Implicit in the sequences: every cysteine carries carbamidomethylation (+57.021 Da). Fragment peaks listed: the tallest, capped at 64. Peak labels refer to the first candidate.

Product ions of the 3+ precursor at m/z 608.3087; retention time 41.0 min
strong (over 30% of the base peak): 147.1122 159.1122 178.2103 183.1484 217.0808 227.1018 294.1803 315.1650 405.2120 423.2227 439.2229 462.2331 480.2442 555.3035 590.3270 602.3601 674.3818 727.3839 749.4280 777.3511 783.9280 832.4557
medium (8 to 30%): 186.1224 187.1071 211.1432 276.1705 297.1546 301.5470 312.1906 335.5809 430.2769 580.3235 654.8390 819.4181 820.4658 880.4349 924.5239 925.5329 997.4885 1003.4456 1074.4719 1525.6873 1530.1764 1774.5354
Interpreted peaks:
m/z 430.2769: y4
m/z 602.3601: y6 +TA
m/z 749.4280: y7 +F
m/z 820.4658: y8 +A
m/z 777.3511: b7
m/z 1003.4456: b9 +PE
Best match: RFEATGDPEAFTALAAR (confidence 90%)
PTMs: none; Elemental formula: C80H123N23O26; Matched intensity: 14%; Protein: Glutamate racemase (murI, A0R1X0); Precursor neutral mass: 1821.904 Da

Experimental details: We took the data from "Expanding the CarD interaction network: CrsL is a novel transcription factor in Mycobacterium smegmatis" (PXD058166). organism=Mycolicibacterium smegmatis. Proteolysis was carried out with trypsin. Spectra were acquired by HCD fragmentation; the instrument was Orbitrap Fusion Lumos.